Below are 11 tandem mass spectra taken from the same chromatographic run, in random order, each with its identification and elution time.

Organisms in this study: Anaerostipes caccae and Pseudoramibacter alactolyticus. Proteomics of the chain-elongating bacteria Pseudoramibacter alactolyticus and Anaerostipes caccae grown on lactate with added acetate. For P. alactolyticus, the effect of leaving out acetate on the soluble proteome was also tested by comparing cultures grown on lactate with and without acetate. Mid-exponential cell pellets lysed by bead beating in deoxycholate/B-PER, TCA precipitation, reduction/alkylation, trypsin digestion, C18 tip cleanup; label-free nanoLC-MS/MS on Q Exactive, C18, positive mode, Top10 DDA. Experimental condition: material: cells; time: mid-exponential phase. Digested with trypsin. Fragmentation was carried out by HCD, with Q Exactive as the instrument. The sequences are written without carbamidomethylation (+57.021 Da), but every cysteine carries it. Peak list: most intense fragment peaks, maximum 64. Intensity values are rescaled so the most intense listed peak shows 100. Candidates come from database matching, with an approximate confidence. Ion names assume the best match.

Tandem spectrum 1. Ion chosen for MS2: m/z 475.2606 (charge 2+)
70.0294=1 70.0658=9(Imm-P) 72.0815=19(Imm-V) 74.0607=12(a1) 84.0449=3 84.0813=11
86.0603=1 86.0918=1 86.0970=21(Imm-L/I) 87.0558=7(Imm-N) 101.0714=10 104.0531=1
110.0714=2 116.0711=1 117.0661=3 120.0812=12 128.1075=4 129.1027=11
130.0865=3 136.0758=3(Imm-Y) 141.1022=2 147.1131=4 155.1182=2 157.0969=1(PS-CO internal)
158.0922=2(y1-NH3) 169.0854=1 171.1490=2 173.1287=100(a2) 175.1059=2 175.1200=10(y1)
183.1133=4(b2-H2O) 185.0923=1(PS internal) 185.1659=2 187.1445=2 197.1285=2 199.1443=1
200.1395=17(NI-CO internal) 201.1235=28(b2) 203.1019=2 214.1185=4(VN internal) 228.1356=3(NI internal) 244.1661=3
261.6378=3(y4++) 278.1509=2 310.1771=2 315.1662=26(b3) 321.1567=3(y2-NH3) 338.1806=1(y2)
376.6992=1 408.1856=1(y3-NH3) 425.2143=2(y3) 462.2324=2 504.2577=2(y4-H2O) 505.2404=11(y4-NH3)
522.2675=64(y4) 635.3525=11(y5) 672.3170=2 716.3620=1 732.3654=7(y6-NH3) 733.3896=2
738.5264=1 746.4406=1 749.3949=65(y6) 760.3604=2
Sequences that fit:
1) TVNIPSYR [almost certain]
RT (min): 21.7

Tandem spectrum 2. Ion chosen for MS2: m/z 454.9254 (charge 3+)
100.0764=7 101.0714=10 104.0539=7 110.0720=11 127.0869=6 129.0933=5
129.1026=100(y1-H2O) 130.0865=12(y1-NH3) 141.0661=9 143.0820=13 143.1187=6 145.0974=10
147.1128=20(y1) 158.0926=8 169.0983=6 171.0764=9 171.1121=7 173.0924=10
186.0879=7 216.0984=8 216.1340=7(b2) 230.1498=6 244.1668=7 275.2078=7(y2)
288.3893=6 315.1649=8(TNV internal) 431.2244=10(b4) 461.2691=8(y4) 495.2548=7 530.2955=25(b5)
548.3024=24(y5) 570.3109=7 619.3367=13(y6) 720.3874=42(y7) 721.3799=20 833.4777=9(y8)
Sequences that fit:
1) SKTNVLTASDAKK [almost certain]
RT (min): 14.9

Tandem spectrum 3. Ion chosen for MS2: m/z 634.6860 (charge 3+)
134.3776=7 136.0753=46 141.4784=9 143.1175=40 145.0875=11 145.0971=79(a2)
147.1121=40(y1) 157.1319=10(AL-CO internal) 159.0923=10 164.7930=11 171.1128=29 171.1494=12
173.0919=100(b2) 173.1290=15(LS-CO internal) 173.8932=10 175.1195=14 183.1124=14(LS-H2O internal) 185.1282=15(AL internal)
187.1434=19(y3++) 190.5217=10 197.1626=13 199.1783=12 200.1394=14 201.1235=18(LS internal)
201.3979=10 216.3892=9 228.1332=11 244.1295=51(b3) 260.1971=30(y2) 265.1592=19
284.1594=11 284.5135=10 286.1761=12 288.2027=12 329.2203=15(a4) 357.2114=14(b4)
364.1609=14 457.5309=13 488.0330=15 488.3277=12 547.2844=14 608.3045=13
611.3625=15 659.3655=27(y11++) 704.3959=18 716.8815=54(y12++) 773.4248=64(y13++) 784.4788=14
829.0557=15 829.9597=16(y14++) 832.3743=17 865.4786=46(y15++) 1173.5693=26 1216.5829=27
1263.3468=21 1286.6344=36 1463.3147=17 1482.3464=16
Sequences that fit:
1) TAALIDICLSRDEALLK [almost certain]
RT (min): 50.2

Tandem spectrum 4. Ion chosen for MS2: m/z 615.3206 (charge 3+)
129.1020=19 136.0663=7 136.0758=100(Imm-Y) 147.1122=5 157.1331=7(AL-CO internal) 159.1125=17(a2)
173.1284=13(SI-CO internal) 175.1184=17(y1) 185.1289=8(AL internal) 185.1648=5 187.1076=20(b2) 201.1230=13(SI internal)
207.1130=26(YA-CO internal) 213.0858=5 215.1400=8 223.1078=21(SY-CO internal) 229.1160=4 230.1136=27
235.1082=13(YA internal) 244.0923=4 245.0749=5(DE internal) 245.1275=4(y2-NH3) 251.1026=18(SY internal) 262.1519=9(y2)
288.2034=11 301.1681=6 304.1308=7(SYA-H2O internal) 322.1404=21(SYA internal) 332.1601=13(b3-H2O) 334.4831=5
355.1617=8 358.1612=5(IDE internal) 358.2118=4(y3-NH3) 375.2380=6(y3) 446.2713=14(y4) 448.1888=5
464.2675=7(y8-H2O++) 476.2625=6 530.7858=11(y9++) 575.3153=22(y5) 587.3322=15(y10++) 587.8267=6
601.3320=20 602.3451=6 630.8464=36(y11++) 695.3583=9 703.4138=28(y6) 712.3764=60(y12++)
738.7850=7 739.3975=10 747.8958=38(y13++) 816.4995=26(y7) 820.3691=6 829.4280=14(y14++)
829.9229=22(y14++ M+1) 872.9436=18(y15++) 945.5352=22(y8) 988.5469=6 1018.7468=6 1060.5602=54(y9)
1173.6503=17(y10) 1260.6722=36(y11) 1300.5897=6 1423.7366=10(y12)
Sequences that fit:
1) VSYAYSIDELKEALSR [almost certain]
RT (min): 52.0

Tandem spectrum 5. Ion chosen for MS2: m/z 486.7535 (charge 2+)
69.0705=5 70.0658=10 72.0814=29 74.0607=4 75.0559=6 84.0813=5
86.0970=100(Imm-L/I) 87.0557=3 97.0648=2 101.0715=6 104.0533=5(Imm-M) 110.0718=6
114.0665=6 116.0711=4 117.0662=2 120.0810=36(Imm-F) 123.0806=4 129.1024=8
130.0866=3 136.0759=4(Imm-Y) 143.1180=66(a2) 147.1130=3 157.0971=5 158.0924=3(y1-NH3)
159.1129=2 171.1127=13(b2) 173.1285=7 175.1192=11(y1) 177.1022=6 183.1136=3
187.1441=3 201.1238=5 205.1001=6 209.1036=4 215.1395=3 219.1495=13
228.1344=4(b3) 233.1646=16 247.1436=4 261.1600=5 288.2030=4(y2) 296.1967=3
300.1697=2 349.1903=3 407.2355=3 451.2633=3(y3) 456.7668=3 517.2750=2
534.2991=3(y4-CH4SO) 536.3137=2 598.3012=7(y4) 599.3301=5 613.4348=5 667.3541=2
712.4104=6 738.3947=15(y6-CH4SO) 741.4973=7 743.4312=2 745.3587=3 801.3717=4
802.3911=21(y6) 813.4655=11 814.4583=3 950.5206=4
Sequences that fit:
1) GIGFM[Oxidation]YIR [almost certain]
RT (min): 39.9

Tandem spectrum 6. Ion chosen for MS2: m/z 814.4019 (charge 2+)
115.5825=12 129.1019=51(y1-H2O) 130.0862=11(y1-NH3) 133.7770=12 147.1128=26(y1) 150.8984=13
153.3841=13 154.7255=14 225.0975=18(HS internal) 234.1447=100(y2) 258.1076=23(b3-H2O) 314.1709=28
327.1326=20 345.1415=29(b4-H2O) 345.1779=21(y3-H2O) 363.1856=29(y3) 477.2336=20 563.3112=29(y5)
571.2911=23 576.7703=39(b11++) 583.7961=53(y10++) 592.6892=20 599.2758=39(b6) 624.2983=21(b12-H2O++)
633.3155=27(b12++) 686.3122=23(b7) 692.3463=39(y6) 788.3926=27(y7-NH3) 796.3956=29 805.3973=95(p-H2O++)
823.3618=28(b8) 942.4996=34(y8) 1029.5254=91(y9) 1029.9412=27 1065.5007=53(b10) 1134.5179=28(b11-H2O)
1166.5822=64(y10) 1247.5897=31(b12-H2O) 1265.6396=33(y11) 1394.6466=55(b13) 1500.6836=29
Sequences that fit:
1) STSSVHSHLESLESK [almost certain]
RT (min): 17.4

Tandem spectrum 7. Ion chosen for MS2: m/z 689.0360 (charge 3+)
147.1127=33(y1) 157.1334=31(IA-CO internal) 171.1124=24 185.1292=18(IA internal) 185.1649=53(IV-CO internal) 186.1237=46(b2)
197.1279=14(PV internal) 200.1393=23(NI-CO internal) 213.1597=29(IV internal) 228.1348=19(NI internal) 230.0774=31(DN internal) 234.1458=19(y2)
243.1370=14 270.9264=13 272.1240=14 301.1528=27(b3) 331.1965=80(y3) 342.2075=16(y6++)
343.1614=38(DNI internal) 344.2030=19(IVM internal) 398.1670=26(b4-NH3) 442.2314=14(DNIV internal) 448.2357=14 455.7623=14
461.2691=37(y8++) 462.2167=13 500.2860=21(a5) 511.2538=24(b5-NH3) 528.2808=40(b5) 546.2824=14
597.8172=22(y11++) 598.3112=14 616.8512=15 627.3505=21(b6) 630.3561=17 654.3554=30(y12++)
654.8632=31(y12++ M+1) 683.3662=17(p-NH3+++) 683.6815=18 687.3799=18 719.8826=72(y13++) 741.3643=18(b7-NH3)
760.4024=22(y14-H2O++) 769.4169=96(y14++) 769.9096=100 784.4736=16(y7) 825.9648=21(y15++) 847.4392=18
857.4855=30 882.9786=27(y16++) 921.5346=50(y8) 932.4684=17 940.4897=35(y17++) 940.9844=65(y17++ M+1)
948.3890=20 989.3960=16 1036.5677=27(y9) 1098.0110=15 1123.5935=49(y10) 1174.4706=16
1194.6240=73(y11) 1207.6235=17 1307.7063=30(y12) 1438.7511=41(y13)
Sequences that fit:
1) GKDNIVMIASDHTRPVPSK [almost certain]
RT (min): 21.3

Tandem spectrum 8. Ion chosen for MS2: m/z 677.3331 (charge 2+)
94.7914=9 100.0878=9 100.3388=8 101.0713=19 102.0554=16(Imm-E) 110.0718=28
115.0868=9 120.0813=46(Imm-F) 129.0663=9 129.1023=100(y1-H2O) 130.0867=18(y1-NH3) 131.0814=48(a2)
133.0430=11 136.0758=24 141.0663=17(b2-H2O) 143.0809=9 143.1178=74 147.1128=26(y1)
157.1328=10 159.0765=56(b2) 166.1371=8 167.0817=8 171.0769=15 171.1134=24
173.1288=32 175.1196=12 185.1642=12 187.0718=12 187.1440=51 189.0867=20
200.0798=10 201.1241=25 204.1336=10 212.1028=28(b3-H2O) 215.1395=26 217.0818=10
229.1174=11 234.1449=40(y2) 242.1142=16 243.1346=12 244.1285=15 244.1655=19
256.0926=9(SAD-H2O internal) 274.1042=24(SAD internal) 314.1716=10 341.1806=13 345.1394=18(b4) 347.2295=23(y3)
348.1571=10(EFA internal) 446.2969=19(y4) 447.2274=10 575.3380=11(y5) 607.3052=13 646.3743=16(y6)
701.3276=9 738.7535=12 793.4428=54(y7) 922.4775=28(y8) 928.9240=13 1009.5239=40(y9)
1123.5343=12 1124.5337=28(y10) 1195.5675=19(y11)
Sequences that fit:
1) ASADSEFAEVISK [almost certain]
RT (min): 33.2

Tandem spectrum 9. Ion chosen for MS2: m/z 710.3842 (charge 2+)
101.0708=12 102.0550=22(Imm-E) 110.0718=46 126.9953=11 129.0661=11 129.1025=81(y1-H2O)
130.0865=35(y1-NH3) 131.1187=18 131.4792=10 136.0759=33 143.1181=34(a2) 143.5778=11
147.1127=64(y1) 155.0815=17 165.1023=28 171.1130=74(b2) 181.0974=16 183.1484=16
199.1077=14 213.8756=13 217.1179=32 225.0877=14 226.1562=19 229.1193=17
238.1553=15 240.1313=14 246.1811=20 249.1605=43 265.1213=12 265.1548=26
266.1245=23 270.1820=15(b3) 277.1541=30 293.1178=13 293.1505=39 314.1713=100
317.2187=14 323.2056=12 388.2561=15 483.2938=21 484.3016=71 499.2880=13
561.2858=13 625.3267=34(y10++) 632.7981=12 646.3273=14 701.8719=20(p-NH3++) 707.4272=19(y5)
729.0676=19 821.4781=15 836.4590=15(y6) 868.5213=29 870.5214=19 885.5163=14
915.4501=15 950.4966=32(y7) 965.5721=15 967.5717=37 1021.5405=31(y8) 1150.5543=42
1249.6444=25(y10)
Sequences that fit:
1) AVVEANEEKFRK [almost certain]
RT (min): 16.4

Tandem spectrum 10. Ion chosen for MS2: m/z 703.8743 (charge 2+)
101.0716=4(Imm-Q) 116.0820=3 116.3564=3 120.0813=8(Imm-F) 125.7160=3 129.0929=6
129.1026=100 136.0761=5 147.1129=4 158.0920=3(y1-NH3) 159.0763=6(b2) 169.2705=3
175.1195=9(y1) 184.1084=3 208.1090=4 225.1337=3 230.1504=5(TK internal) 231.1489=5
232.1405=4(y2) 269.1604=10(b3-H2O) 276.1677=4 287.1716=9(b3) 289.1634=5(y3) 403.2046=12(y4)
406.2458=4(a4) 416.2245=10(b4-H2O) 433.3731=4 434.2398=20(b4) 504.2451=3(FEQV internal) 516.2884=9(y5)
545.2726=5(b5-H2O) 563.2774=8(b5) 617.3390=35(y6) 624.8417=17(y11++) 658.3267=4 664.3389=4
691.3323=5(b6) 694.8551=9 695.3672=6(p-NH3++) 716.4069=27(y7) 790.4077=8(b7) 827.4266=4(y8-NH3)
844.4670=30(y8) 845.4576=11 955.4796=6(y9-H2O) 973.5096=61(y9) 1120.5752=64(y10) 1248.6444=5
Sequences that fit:
1) GTKFEQVTINGGR [almost certain]
RT (min): 19.5

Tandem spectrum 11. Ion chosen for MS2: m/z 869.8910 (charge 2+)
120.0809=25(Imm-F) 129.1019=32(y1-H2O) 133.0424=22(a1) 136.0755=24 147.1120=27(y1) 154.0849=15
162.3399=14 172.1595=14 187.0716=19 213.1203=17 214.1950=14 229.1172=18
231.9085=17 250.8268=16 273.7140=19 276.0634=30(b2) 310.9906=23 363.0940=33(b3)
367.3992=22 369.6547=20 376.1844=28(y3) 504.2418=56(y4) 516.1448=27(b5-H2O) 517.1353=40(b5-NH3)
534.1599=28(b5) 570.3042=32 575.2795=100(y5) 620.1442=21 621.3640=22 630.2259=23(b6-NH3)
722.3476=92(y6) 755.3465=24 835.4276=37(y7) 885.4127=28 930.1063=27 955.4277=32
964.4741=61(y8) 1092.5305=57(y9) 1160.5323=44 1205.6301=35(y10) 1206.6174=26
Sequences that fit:
1) CDSGNIQEIFAQDNK [almost certain]
RT (min): 34.9